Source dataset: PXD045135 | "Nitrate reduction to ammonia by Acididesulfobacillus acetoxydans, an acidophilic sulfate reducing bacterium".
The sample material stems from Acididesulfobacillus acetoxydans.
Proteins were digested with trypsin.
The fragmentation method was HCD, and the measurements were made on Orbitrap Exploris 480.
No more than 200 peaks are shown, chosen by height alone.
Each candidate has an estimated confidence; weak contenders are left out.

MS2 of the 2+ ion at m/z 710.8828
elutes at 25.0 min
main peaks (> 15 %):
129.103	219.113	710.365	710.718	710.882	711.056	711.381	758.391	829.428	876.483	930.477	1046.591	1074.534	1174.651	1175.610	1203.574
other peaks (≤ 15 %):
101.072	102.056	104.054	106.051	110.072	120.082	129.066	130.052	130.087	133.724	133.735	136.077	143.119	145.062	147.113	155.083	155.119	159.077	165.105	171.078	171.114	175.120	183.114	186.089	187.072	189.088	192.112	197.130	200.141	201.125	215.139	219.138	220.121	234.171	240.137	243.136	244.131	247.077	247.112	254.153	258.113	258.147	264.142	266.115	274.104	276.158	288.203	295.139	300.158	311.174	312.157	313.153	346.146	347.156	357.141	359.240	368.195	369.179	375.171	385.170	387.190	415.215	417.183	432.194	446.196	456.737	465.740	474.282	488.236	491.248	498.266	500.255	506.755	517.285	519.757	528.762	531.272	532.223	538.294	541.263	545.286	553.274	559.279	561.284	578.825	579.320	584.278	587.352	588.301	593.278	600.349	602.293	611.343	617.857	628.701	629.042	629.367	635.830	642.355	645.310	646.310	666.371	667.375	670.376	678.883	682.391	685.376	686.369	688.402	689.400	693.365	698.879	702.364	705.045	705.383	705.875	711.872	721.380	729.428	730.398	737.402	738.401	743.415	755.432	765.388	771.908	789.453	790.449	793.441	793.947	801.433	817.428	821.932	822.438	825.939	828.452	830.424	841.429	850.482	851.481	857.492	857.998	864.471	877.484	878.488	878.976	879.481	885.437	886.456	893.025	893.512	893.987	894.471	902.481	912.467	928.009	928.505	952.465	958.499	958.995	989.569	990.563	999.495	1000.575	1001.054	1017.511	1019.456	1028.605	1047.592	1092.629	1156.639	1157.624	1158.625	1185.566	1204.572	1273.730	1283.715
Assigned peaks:
m/z 175.120: y1 +R
m/z 288.203: y2 +I
m/z 359.240: y3 +A
m/z 587.352: y5 +ID
m/z 688.402: y6 +T
m/z 789.453: y7 +T
m/z 876.483: y8 +S
m/z 989.569: y9 +L
m/z 1046.591: y10 +G
m/z 1174.651: y11 +Q
m/z 1273.730: y12 +V
m/z 247.112: b2 +M(ox)V
m/z 375.171: b3 +Q
m/z 432.194: b4 +G
m/z 1156.639: y11-H2O
m/z 1157.624: y11-NH3
m/z 578.825: y11-H2O 2+
m/z 183.114: b2-CH4SO
m/z 311.174: b3-CH4SO
m/z 368.195: b4-CH4SO
m/z 678.883: p-CH4SO 2+
m/z 702.364: p-NH3 2+
m/z 710.882: p 2+
m/z 240.137: int(GLS-H2O)
m/z 258.147: int(GLS)
m/z 300.158: int(IDA)
m/z 101.072: imm(Q)
m/z 104.054: imm(M)
m/z 689.400: y6 iso1
m/z 711.381: p 2+ iso1
m/z 877.484: y8 iso1
m/z 1047.592: y10 iso1
m/z 1158.625: y11-NH3 iso1
Assignment: M(ox)VQGLSTTIDAIR (99%)
Mods: oxidation on M1 | Chemical formula: C59H105N17O21S | Calculated monoisotopic mass: 1419.7392 Da | Matched intensity: 27% | Backbone bonds with an ion: 11 of 12 | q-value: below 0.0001 | Source protein: Recombinase (DEACI_1833, A0A8S0X4Y4) | Protein positions: 15-27 | Observed mass: 1419.751 Da
Likely co-fragmented peptide: MREDLLATSGELS (2+), giving y1 106.051, b4 532.223, y6 593.278, b5 645.310, b6 758.391, b7 829.428, b8 930.477, b9 1017.511, b10 1074.534, b11 1203.574